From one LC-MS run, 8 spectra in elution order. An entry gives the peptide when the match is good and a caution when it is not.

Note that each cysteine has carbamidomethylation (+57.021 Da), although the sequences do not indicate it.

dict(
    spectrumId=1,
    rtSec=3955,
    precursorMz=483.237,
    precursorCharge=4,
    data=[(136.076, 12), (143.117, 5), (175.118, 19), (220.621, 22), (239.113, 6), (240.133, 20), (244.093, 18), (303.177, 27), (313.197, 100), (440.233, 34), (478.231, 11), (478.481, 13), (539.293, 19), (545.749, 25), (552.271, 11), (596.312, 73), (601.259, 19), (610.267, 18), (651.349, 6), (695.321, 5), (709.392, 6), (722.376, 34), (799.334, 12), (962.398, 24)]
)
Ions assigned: 175.12 y1 +R; 303.18 y2 +Q; 440.23 y3 +H; 220.62 y3(2+); 799.33 y6 +DED; 962.40 y7 +Y; 545.75 y8(2+) +K; 610.27 y9(2+) +E; 695.32 y11(2+) +GL; 313.20 b3 +RVG; 539.29 b5 +PE; 596.31 b6 +G; 709.39 b7 +L; 601.26 y9-H2O(2+); 478.23 parent-H2O(4+); 478.48 parent-NH3(4+); 136.08 Imm-Y
Peptide call: RVGPEGLEKYDEDHQR selected as M+2 (confidence 99%)
Bonds covered: 10 of 15
Neutral mass: 1928.919 Da (M+2 peak)

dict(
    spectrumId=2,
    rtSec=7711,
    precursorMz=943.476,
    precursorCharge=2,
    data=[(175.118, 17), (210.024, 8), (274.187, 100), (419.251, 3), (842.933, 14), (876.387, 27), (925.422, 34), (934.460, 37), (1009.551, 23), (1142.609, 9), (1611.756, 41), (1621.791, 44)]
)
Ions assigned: 175.12 y1 +R; 274.19 y2 +V; 1009.55 y8; 876.39 b7; 1611.76 b13; 934.46 parent-NH3(2+)
Peptide call: RAQYQNDHWLLADVR selected as M+1 (confidence 60%)
Neutral mass: 1884.937 Da (M+1 peak)

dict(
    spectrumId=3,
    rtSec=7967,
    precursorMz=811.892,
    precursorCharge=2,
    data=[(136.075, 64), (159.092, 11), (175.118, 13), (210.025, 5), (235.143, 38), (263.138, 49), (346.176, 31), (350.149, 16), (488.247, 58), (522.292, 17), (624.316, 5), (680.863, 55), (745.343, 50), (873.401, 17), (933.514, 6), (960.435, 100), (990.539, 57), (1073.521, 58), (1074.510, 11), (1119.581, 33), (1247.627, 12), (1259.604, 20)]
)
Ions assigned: 175.12 y1 +R; 488.25 y4 +PSE; 745.34 y7 +GAQ[Deamidated]; 873.40 y8 +Q; 960.44 y9 +S; 1073.52 y10 +L; 1259.60 y11 +W; 346.18 b3-H2O; 350.15 YW internal; 136.08 Imm-Y; 159.09 Imm-W
Peptide call: VTYWLSQGAQ[Deamidated]PSER (confidence 95%)
Bonds covered: 7 of 13
Neutral mass: 1621.769 Da

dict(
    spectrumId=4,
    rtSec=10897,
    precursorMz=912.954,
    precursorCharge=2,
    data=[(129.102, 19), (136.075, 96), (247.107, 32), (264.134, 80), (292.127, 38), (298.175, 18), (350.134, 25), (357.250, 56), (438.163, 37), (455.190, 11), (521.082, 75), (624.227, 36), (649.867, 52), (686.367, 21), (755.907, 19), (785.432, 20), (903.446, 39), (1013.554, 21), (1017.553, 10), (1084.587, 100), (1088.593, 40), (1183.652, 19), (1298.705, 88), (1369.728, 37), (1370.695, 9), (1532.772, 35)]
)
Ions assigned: 357.25 y3 +PLK; 686.37 y6 +AEE; 785.43 y7 +V; 1013.55 y9 +EV; 1084.59 y10 +A; 1183.65 y11 +V; 1298.71 y12 +D; 1369.73 y13 +A; 1532.77 y14 +Y; 292.13 b2 +QY; 455.19 b3 +Y; 129.10 y1-H2O; 438.16 b3-NH3; 624.23 b5-NH3; 264.13 a2; 903.45 parent-H2O(2+); 350.13 YAD internal; 136.08 Imm-Y
Peptide call: QYYADVAEVVAEEPLK selected as M+1 (confidence 98%)
Bonds covered: 9 of 15
Neutral mass: 1823.893 Da (M+1 peak)

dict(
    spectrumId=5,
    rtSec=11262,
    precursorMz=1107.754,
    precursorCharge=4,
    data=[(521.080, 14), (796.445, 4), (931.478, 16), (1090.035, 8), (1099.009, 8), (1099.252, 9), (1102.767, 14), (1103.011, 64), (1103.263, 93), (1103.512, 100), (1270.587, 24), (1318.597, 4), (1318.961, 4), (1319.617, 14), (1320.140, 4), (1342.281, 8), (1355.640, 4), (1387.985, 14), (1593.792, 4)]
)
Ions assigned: 796.45 y7; 931.48 y17(2+); 1090.04 y19(2+) +WM; 1270.59 y22(2+) +MN[Deamidated]D; 1320.14 y23(2+) +V; 1355.64 y24(2+) +A; 1318.60 y34(3+); 1342.28 y35(3+) +A; 1387.99 y36(3+) +H; 1103.01 parent-H2O(4+); 1103.26 parent-NH3(4+); 1103.51 parent-NH3(4+)+i
Peptide call: QHHAFAEMEYTEDKAVMN[Deamidated]DWMPLMMPGRPADQHIAATR selected as M+1 (confidence 45%); or QHHAFADM[Oxidation]EYTEDKAVMNDWMPLMMPGRPADQHIAATR (confidence 10%)
Neutral mass: 4426.987 Da (M+1 peak)

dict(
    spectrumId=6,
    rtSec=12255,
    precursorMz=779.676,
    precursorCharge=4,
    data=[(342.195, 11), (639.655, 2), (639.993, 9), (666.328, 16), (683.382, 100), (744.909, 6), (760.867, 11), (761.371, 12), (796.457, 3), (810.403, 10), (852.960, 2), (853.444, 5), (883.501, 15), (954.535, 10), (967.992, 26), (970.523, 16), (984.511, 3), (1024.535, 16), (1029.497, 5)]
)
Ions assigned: 683.38 y6; 342.20 y6(2+); 883.50 y8 +SL; 954.54 y9 +A; 744.91 b15(2+); 967.99 b19(2+); 1024.54 b20(2+) +L
Peptide call: LSSKPAAHLDALGNLTDTELLASLPPSLNR selected as M+1 (confidence 90%)
Bonds covered: 6 of 29
Neutral mass: 3114.675 Da (M+1 peak)

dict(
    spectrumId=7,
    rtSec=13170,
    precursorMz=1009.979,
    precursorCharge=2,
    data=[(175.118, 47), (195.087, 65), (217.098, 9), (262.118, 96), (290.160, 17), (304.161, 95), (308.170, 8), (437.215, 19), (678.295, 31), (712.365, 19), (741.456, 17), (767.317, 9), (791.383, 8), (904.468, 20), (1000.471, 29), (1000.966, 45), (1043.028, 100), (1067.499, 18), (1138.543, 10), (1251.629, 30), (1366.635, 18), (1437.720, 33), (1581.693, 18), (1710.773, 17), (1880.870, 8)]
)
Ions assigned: 175.12 y1 +R; 304.16 y2 +E; 1067.50 y8; 1138.54 y9 +A; 1251.63 y10 +L; 1366.64 y11 +D; 791.38 y13(2+) +NT; 1710.77 y14 +E; 1880.87 y16 +GL; 195.09 b2 +HG; 308.17 b3 +L; 437.22 b4 +E; 767.32 b7 +NTD; 290.16 b3-H2O; 1000.47 parent-H2O(2+); 1000.97 parent-NH3(2+)
Peptide call: HGLENTDLAAMFLWDER selected as M+1 (confidence 99%)
Bonds covered: 10 of 16
Neutral mass: 2017.943 Da (M+1 peak)

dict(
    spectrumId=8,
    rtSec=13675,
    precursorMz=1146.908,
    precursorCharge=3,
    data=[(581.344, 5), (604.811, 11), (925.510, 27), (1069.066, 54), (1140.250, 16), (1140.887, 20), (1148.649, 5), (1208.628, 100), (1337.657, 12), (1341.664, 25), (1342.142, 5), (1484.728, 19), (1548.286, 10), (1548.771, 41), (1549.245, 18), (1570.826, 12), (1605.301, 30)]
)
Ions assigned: 581.34 y5; 925.51 y9; 1208.63 y12 +PAD; 604.81 y12(2+); 1337.66 y13 +E; 1484.73 y14 +F; 1140.25 parent-NH3(3+)
Peptide call: QVIGDEISDDYIKSFLQFEPADGVTSPSLHK selected as M+3 (confidence 50%); or QVIGDEISDDYVKTFLQFEPADGVTSPSLHK selected as M+3 (confidence 10%)
Another sequence also explains some of the peaks.
Neutral mass: 3437.702 Da (M+3 peak)

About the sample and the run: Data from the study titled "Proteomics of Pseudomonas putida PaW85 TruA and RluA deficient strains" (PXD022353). Taxon: Pseudomonas putida KT2440. The study asks how loss of the tRNA pseudouridine synthases TruA or RluA changes the proteome of Pseudomonas putida, in relation to an elevated mutation frequency. Wild-type, truA deletion and rluA deletion strains were grown in three independent cultures each to mid-log phase and compared by label-free whole-cell proteomics. Sample conditions: strain: PaW85 (KT2440 isogenic); material: whole cells; genotype: rluA deletion; medium: M9 glucose + casamino acids; time: mid-log phase. Peptides were generated by digestion with trypsin. Analysis was carried out on LTQ Orbitrap XL.